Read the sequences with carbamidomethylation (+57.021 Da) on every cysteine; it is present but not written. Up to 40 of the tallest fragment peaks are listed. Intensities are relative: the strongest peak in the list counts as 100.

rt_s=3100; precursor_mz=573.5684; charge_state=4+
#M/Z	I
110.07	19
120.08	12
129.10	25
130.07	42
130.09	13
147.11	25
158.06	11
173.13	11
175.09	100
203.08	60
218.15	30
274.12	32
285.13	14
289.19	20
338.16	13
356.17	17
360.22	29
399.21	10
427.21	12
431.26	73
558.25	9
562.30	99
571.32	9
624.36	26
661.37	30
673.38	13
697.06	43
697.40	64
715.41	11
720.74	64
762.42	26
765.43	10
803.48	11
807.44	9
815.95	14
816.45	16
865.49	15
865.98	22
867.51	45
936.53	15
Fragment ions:
147.11  y1+ +K
218.15  y2+ +A
289.19  y3+ +A
360.22  y4+ +A
431.26  y5+ +A
562.30  y6+ +M
661.37  y7+ +V
762.42  y8+ +T
803.48  y15++
867.51  y17++ +GA
624.36  y18+++ +H
673.38  y19+++ +F
697.06  y20+++ +A
720.74  y21+++ +A
203.08  b2+ +MA
274.12  b3+ +A
558.25  b5+ +FH
765.43  b14++
815.95  b15++ +T
865.49  b16++ +V
129.10  y1-H2O+
130.09  y1-NH3+
175.09  a2+
356.17  internal AFH
427.21  internal AAFH
110.07  imm(H)
120.08  imm(F)
697.40  y20+++ isotope
816.45  b15++ isotope
865.98  b16++ isotope
Peptide candidates:
1. MAAFHGAGLKRYLLTVMAAAAK | near certain, 99%
Modifications: none; Mass error: +0.1 ppm; Matched intensity: 87%; Bond coverage: 14 of 21; From protein: A disintegrin and metalloproteinase with thrombospondin motifs 4 (ADAMTS4, O75173); Species: Homo sapiens; Neutral mass: 2290.244 Da

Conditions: The biological material was derived from Homo sapiens. The protein sample was treated with trypsin for digestion. These are HCD spectra.